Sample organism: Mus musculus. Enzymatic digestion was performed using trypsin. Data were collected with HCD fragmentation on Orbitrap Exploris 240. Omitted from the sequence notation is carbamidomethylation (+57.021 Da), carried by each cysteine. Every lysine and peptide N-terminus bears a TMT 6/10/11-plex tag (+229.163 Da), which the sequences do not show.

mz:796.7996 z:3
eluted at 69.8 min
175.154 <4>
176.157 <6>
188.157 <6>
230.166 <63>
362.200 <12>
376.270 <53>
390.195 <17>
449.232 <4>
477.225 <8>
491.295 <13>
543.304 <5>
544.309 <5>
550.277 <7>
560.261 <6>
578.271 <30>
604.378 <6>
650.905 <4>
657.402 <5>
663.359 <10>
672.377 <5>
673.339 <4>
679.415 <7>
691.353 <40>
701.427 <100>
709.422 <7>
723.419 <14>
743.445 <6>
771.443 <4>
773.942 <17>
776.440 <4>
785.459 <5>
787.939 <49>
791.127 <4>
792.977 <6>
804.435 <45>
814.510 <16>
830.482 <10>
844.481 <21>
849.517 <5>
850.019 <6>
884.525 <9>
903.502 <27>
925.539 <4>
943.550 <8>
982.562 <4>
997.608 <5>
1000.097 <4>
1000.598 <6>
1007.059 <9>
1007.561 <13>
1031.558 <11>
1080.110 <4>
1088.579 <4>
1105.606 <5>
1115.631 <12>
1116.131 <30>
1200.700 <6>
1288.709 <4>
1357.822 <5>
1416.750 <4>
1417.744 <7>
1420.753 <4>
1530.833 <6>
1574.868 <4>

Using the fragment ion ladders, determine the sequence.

For the precursor at m/z 796.7996 in charge state 3+, the neutral mass is 2387.377 Da.

y-ion series, C-terminus onward, starting at 19.018 (water plus a proton):
y1 376.270: +357.252 = K(+229.16)
y2 491.295: +115.025 = D
y3 604.378: +113.083 = L/I
y4 701.427: +97.049 = P
y5 814.510: +113.083 = L/I
y6 943.550: +129.040 = E
y8 1357.822: +414.272 = a mass that would fit G + K(+229.16)
What remains between the final y ion and the whole peptide (MH+)? 1030.56 = a stretch of undetermined residues

b series read N-terminus first; origin at a proton (1.007):
b1 390.195: +389.188 = C(+57.02) with the terminal +229.16
b2 477.225: +87.030 = S
b3 578.271: +101.046 = T
b4 691.353: +113.082 = L/I
b5 804.435: +113.082 = L/I
b6 903.502: +99.067 = V
b7 1031.558: +128.056 = Q
b8 1088.579: +57.021 = G
b10 1574.868: +486.289 = a mass that would fit E + K(+229.16)

Given the precursor mass, the b ion at 1088.579 and the y ion at 943.550 break bonds that are 357.26 apart: K(+229.16)

CSTILVQGKEIPLDK, calculated mass 2387.407 Da, is the peptide that was matched. The steps do not tell L from I, so the letters chosen there are not shown by the ladders.

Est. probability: 99%
Marked peaks:
701.43 y4
230.17 tag ion
376.27 y1
787.94 b10 2+
804.44 b5
691.35 b4
578.27 b3
903.50 b6
844.48 b11 2+
390.20 b1
814.51 y5
723.42 b9 2+
1007.56 b14 2+ M+1
491.30 y2
362.20 a1
1031.56 b7
663.36 a4
1007.06 b14 2+
943.55 y6
477.23 b2
679.42 y8 2+
550.28 a3
792.98 y10 2+
743.45 y9 2+
1000.60 y14 2+ M+1
604.38 y3
850.02 y11 2+ M+1
560.26 b3-H2O
672.38 internal QGKE
849.52 y11 2+
1357.82 y8
657.40 internal GKEI
673.34 b4-H2O
1000.10 y14 2+
791.13 prec-NH3 3+
1088.58 b8
449.23 a2
925.54 y6-H2O
1574.87 b10
776.44 a5
650.91 y7 2+